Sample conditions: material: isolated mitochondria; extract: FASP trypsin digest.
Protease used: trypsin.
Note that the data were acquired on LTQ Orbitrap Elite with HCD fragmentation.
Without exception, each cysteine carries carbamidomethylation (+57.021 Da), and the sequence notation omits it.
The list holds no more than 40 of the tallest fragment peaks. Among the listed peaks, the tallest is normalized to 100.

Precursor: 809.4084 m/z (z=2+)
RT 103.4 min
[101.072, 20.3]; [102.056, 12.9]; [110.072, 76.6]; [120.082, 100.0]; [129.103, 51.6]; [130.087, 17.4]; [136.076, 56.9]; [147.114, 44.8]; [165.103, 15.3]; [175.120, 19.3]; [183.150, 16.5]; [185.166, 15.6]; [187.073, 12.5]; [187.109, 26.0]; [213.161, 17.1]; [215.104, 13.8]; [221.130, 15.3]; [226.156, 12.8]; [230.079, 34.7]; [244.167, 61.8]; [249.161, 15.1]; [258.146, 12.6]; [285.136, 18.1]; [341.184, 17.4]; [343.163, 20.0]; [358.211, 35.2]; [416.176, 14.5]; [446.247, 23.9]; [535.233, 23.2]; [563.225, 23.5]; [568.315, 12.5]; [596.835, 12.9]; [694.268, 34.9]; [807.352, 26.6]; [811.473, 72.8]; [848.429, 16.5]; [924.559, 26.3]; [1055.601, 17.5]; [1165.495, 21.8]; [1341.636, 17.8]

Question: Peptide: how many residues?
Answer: Residue count: 14.

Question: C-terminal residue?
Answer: Lysine, symbol K.

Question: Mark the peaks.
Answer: [(147.11, "y1 +K"), (244.17, "y2 +P"), (358.21, "y3 +N"), (811.47, "y8"), (924.56, "y9 +L"), (1055.60, "y10 +M"), (596.84, "y11++ +H"), (563.23, "b4"), (694.27, "b5 +M"), (807.35, "b6 +L"), (129.10, "y1-H2O"), (130.09, "y1-NH3"), (226.16, "y2-H2O"), (341.18, "y3-NH3"), (535.23, "a4"), (185.17, "int. LV-CO"), (213.16, "int. LV"), (258.15, "int. SGL"), (285.14, "int. FH"), (416.18, "int. FHM"), (568.32, "int. PSGLVN"), (110.07, "imm H"), (120.08, "imm F"), (136.08, "imm Y")]

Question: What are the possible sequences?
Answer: YDFHMLPSGLVNPK, probability 90%